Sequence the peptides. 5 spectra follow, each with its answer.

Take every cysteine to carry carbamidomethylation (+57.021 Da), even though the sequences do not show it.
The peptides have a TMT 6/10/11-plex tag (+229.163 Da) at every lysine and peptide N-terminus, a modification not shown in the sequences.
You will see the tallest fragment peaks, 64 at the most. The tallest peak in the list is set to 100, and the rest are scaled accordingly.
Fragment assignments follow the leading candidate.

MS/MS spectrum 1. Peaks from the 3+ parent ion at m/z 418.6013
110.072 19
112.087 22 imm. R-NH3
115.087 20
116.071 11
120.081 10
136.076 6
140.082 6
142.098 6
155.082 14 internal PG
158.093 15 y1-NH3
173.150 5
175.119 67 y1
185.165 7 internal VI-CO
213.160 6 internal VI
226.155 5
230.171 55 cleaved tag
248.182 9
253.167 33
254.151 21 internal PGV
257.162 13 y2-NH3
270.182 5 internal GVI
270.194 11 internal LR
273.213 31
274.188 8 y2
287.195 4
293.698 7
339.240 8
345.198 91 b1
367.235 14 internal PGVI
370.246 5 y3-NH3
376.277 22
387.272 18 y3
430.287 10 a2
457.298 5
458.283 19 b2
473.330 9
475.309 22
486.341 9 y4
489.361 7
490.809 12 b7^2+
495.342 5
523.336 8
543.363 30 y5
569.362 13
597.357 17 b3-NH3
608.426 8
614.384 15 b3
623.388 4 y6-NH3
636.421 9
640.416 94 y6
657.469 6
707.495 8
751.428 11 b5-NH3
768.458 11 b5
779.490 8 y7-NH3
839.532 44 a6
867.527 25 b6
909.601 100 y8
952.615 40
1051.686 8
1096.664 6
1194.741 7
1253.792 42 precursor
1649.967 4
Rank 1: DLRPGVIVR (confidence 0.99)
Chemical formula: C53[13C]4H101N16[15N]O14; Bonds covered: 8 of 8

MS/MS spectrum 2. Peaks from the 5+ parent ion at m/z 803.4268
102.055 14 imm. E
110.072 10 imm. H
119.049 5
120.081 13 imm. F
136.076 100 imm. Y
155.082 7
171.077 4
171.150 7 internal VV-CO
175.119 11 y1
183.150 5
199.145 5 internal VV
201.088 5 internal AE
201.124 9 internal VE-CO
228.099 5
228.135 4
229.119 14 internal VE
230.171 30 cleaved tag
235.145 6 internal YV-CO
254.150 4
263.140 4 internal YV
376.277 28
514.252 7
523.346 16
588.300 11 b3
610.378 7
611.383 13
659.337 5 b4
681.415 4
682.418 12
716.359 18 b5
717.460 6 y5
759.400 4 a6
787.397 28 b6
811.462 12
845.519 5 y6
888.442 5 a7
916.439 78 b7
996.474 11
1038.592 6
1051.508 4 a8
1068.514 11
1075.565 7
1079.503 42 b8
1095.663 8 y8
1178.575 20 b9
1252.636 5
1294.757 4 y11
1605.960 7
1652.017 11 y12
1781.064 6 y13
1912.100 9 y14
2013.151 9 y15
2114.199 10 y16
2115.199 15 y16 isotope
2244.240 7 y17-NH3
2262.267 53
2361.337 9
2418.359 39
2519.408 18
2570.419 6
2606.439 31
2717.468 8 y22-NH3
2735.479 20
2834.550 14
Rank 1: WGDAGAEYVVESTGVFTTMEKAGAHLQGGAKR at M+2 (confidence 0.99)
Chemical formula: C169[13C]12H283N44[15N]3O53S; Bonds covered: 17 of 31

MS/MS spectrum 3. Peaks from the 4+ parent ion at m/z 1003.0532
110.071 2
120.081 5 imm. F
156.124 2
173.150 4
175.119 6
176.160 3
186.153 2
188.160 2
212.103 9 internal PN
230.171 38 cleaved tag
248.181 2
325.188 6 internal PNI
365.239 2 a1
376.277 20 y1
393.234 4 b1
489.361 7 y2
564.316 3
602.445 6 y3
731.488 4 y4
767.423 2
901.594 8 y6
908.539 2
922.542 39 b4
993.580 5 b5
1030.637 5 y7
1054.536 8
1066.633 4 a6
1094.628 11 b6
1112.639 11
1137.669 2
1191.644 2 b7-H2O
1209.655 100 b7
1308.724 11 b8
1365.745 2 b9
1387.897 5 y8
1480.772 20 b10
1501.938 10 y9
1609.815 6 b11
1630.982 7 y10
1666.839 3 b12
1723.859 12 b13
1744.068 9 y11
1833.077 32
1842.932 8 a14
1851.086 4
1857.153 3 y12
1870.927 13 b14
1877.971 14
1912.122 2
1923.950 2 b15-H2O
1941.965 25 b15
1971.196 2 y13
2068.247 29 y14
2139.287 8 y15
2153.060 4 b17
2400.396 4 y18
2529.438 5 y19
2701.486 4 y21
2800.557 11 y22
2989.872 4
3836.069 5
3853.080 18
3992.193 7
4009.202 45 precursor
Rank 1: YGKDATN(deam)VGDEGGFAPNILENKEGLELLK (confidence 0.99)
Chemical formula: C168[13C]16H294N38[15N]4O56; Bonds covered: 25 of 28

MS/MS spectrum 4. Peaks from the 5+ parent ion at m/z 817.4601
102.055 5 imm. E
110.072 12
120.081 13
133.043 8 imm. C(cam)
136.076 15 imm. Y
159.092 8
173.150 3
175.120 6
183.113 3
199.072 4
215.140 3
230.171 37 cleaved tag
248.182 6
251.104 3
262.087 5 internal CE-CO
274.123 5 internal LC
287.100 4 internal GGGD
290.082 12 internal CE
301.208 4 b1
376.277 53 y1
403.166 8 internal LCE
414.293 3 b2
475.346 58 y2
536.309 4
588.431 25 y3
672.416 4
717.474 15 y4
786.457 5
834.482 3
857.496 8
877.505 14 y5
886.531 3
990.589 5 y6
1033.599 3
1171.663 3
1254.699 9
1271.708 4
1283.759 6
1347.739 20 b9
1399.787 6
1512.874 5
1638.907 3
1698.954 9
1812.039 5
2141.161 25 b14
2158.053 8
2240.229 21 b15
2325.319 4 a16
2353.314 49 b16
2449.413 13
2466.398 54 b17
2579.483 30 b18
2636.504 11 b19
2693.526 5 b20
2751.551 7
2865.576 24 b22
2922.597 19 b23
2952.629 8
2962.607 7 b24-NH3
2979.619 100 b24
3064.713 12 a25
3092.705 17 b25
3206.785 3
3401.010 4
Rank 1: AIMGSGKEDYTGKDVLILGGGDGGILCEIVK at M+1 (confidence 0.99)
Chemical formula: C169[13C]16H309N39[15N]4O54S2; Bonds covered: 19 of 30

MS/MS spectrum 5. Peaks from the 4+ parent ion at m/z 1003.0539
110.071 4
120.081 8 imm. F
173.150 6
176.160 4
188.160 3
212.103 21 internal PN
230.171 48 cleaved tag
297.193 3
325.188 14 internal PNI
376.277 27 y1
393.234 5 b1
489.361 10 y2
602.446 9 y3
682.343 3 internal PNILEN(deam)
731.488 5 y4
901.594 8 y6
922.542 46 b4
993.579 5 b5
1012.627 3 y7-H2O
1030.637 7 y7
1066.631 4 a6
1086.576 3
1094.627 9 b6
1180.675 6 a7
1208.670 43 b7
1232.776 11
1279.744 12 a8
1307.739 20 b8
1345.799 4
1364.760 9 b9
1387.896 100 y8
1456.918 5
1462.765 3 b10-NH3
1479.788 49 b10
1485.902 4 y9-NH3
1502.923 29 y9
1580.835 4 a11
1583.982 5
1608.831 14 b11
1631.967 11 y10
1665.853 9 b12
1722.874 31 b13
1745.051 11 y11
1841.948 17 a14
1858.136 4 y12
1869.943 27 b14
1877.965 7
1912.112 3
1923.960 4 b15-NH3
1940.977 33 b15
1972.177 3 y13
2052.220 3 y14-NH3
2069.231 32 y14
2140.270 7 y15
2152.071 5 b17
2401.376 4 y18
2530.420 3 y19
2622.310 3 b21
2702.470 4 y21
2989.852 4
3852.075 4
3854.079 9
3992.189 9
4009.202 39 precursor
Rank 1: YGKDATNVGDEGGFAPNILEN(deam)KEGLELLK (confidence 0.99)
Chemical formula: C168[13C]16H294N38[15N]4O56; Bonds covered: 25 of 28

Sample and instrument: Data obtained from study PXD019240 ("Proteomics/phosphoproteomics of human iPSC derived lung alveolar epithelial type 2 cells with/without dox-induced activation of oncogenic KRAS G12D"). The sample was taken from Homo sapiens. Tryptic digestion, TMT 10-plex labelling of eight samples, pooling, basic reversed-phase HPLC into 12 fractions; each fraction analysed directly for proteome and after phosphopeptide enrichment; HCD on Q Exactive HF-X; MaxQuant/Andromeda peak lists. Proteins were subjected to digestion with trypsin. The mass spectrometer used for acquisition was Q Exactive HF-X. Multiply charged fragments may be listed at their singly charged m/z, since the data were charge-deconvoluted.